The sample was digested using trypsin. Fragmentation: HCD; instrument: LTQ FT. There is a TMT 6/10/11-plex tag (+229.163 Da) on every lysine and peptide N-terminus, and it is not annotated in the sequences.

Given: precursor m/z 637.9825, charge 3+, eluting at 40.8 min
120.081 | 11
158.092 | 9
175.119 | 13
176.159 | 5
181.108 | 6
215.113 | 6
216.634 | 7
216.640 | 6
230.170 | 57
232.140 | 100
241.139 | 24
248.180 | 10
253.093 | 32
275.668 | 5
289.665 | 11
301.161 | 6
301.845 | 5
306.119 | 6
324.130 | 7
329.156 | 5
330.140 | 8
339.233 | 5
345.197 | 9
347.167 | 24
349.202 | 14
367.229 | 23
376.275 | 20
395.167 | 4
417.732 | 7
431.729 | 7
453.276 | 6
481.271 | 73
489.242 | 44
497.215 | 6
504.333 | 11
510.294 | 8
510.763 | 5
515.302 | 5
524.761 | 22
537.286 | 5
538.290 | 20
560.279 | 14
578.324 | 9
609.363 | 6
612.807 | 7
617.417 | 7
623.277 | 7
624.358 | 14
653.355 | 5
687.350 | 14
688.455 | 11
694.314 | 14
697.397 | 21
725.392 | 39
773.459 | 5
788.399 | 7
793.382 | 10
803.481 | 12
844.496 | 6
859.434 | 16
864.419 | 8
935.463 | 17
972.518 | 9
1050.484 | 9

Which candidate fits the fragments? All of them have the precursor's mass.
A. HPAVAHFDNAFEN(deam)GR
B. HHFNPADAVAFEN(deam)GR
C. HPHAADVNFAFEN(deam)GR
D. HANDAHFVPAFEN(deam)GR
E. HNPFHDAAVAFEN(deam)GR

Candidate E. b and y ions matched in the spectrum: 6 for A, 12 for B, 6 for C, 6 for D and 19 for E.

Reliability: very strong
Peak labels:
120.08 → imm F
158.09 → y1-NH3
175.12 → y1
215.11 → y2-NH3
230.17 → whole tag
232.14 → y2
241.14 → b2^2+
253.09 → internal HD
289.67 → b3^2+
324.13 → internal HDA
329.16 → y3-H2O
330.14 → y3-NH3
339.23 → a1
347.17 → y3
367.23 → b1
395.17 → internal HDAA
431.73 → b5^2+
453.28 → a2
481.27 → b2
489.24 → b6^2+
497.22 → internal PFHD
524.76 → b7^2+
560.28 → b8^2+
578.32 → b3
623.28 → y5
694.31 → y6
697.40 → a4
725.39 → b4
793.38 → y7
864.42 → y8
935.46 → y9
1050.48 → y10